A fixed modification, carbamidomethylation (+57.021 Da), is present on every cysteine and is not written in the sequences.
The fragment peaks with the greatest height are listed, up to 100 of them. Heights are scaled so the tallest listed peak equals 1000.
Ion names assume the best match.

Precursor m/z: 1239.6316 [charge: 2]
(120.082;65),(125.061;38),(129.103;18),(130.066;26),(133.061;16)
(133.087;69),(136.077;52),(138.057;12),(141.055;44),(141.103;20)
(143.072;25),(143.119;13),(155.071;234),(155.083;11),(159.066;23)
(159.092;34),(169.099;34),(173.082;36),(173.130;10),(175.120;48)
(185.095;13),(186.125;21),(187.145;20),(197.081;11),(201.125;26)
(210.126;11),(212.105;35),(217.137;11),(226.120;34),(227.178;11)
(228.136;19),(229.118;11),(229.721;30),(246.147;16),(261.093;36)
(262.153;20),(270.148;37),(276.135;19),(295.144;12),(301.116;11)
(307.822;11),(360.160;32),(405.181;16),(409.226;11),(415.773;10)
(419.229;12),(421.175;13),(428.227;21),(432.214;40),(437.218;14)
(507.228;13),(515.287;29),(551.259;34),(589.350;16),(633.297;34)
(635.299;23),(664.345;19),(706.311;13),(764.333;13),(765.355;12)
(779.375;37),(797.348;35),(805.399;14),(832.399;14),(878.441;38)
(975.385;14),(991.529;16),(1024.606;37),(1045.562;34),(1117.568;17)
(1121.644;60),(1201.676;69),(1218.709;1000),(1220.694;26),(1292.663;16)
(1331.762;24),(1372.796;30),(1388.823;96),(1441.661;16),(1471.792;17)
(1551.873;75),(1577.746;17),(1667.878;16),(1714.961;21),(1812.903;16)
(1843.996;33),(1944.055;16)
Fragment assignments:
175.12 y1
589.35 y5
1024.61 y10
1121.64 y11
1218.71 y12
1331.76 y13
1388.82 y14
1551.87 y15
1714.96 y16
1844.00 y17
261.09 b2
360.16 b3
507.23 b4
635.30 b5
764.33 b6
1201.68 y12-NH3
155.08 int PG
201.13 int EV-CO
226.12 int PGA
229.12 int EV
276.14 int FQ
405.18 int FQE
421.18 int QEY
120.08 immonium F
136.08 immonium Y
ID: MEVFQEYYGLPPPPGAIGPFLR
Confidence: firm, 99%
Other contenders: none
Monoisotopic mass: 2477.2453 Da | Error: +1.3 ppm | From protein: Proto-oncogene vav (VAV1, P15498) | Species: Homo sapiens

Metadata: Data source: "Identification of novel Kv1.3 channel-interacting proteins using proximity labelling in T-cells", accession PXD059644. Sample: Homo sapiens. Sample conditions: strain: Jurkat clone E6-1; material: cells; medium: RPMI-1640 with 10% FBS. The peptides result from digestion with trypsin. The peptides were measured on Q Exactive. Fragment m/z values are singly charged equivalents where a charge could be assigned, and as recorded otherwise.